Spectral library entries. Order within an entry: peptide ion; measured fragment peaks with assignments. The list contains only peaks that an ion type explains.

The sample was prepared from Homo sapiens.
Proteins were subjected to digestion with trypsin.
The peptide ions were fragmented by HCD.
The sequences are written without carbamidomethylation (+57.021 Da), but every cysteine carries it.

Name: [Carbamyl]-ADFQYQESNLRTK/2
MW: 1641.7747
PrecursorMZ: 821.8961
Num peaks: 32
120.081 67 imm F
129.102 13 y1-H2O
147.113 6 y1
230.078 21 b2
235.107 12 int(DF-CO)
248.160 4 y2
263.102 6 int(DF)
276.134 30 int(FQ)
349.152 24 a3
377.146 41 b3
391.162 20 int(DFQ)
404.260 19 y3
505.203 6 b4
517.343 11 y4
569.795 6 y9^2+
625.313 6 y10-NH3^2+
631.389 6 y5
633.822 11 y10^2+
668.274 13 b5
718.421 47 y6
756.355 5 y12-NH3^2+
756.857 5 y12-NH3^2+ iso1
764.870 13 y12^2+
765.370 18 y12^2+ iso1
813.387 11 prec-NH3^2+
847.459 49 y7
958.497 23 y8-NH3
975.522 72 y8
1121.554 13 y9-NH3
1138.585 100 y9
1249.612 16 y10-NH3
1266.643 29 y10
Probability correct: 0.99